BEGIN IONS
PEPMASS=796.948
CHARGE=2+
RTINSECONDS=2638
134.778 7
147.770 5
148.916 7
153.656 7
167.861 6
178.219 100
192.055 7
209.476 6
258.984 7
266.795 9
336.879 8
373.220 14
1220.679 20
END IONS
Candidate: ANK[GG]TPLRPLDPTR
P(correct): 60%
Peak identities:
y3 373.220
b10 1220.679

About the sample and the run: The sample derives from Homo sapiens. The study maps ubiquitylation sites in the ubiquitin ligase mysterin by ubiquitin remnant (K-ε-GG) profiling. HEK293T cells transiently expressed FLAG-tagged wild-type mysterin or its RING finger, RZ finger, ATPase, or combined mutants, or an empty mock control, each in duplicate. Recorded for this sample: strain: HEK293T; material: cells; genotype: mysterin RING finger mutant (H4014N) overexpression; extract: K-ε-GG ubiquitin remnant peptide enrichment. The digest was prepared with trypsin. Tandem mass spectra were obtained on Orbitrap Fusion Lumos by means of HCD fragmentation.